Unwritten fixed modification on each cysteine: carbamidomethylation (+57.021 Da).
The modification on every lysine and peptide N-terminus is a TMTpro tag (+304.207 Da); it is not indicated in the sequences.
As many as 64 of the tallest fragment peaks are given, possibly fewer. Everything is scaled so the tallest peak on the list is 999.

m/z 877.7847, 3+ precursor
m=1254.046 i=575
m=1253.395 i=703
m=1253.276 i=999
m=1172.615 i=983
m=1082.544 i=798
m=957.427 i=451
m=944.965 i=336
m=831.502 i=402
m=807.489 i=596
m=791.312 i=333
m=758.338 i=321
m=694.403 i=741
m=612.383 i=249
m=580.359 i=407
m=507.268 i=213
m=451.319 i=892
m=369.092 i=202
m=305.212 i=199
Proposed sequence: ERIQPEDMFVCDINEK
Posterior probability: 0.90
Molecular formula: C101[13C]14H185N25[15N]4O36S2; Calculated monoisotopic mass: 2630.3330 Da; Precursor error: -0.3 ppm; Bonds covered: 7 of 15; Order taken from the database: E1-Q4, P5-D7, M8-V10, C11-D12
Interpreted peaks: [(305.212, "tag ion"), (451.319, "y1"), (580.359, "y2"), (694.403, "y3"), (807.489, "y4"), (831.502, "b4"), (1082.544, "y6"), (1172.615, "b7")]

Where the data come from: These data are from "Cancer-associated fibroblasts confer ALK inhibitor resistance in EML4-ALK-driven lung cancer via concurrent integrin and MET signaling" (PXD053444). The specimen is from Homo sapiens. Sample conditions: run type: fraction series; extract: whole proteome (no phospho-enrichment); tmt channels: vehicle (DMSO) or ALK inhibitor (AL1), monoculture or coculture with fibroblasts, 4 replicates each; fraction: 10. The peptides result from digestion with trypsin. The spectra were recorded on Q Exactive.